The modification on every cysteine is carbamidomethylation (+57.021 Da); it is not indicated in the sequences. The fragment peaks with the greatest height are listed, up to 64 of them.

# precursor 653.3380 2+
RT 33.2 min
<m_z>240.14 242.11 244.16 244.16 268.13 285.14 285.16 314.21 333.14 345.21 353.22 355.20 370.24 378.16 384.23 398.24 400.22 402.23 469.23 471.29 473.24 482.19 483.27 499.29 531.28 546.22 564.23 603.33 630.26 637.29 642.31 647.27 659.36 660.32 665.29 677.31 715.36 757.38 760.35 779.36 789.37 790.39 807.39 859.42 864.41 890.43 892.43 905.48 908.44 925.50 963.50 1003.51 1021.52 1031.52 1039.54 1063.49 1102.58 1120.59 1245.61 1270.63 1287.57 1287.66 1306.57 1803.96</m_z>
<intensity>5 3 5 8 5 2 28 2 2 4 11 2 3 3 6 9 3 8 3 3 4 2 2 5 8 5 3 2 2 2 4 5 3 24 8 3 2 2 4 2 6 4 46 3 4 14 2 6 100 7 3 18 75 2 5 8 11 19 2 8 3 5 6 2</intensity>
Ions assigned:
* 244.16 = y2
* 345.21 = y3
* 402.23 = y4
* 531.28 = y5
* 660.32 = y6
* 807.39 = y7
* 908.44 = y8
* 1021.52 = y9
* 1120.59 = y10
* 285.16 = b3
* 398.24 = b4
* 499.29 = b5
* 384.23 = y4-H2O
* 642.31 = y6-H2O
* 789.37 = y7-H2O
* 890.43 = y8-H2O
* 1003.51 = y9-H2O
* 1102.58 = y10-H2O
* 268.13 = b3-NH3
* 757.38 = b7-H2O
* 370.24 = a4
* 471.29 = a5
* 314.21 = int. VLT
* 378.16 = int. TFE
Rank 1: ANVLTFEEGTPK
Match confidence: 0.99
Next best: none found
PTMs: none
Molecular formula: C58H92N14O20
Theoretical neutral mass: 1304.6612 Da
Explained intensity: 73%
Backbone bonds with an ion: 9 of 11
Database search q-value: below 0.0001
Protein's organism: Caulobacter vibrioides
Stretches of unproven order: A1-N2, P11-K12

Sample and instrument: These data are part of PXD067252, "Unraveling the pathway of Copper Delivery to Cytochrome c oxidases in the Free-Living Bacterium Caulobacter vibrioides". The sample is from Caulobacter vibrioides NA1000. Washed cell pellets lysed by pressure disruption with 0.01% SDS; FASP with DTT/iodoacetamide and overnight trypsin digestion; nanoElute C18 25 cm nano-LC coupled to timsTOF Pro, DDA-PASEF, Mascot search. Experimental condition: strain: NA1000; material: whole cells. Digestion of the proteins employed trypsin. Recorded on timsTOF Pro.